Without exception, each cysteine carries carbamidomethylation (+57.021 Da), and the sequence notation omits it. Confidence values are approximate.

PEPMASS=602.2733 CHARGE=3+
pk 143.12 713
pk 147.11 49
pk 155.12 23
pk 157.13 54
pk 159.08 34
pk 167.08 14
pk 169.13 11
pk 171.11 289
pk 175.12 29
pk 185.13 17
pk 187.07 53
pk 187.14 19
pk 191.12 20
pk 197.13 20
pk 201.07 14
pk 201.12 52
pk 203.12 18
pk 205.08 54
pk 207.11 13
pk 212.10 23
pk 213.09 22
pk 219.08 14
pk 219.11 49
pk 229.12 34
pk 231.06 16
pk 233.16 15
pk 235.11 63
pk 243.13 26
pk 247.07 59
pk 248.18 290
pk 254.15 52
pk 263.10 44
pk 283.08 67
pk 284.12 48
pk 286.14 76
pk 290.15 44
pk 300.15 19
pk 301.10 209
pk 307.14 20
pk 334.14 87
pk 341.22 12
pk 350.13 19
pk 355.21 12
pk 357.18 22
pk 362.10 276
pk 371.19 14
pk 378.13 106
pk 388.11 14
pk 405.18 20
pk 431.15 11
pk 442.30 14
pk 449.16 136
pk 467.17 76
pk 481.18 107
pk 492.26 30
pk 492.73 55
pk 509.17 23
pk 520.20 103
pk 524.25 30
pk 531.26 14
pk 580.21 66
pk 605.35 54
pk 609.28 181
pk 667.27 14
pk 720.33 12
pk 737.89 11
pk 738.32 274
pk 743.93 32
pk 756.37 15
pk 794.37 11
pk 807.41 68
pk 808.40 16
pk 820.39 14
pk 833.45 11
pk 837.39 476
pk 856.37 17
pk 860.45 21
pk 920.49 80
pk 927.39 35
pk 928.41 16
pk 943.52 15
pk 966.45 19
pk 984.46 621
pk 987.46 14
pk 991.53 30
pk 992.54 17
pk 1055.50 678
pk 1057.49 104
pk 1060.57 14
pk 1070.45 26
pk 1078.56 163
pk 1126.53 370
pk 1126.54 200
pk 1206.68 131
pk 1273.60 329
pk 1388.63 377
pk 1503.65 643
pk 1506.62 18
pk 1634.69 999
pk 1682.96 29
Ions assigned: y13 (1634.69) | a2 (143.12) | y8 (1055.50) | y12 (1503.65) | y7 (984.46) | y6 (837.39) | y11 (1388.63) | y10 (1273.60) | b2 (171.11) | MDD internal (362.10) | y5 (738.32) | y9 (1126.54) | y4 (609.28) | y3-H2O (449.16) | DDF internal (378.13) | DFA internal (334.14) | y3 (467.17) | DF-CO internal (235.11) | MD internal (247.07) | y7^2+ (492.73) | VE-CO internal (201.12) | y1 (147.11) | FA internal (219.11) | FAA internal (290.15) | DF internal (263.10) | VE internal (229.12) | MDDF internal (509.17) | y2 (307.14) | DFAA internal (405.18) | FA-CO internal (191.12) | y7-H2O (966.45) | DD internal (231.06) | MD-CO internal (219.08)
Top candidate: AVMDDFAAFVEK(me)CCK (fairly confident)
Mods: methylation on K12
Share of listed intensity explained: 70%
Cleavages seen: 13 of 14
Protein match: Albumin (ALB, P02768)
Neutral mass: 1803.798 Da

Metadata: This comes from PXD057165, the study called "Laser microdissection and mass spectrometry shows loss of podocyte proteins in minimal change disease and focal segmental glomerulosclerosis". The sample analysed here came from Homo sapiens. Sample conditions: material: kidney glomeruli (laser-microdissected, FFPE biopsy); clinical group: membranous nephropathy. Protein digestion was performed with trypsin. The experiment used Q Exactive as its mass spectrometer.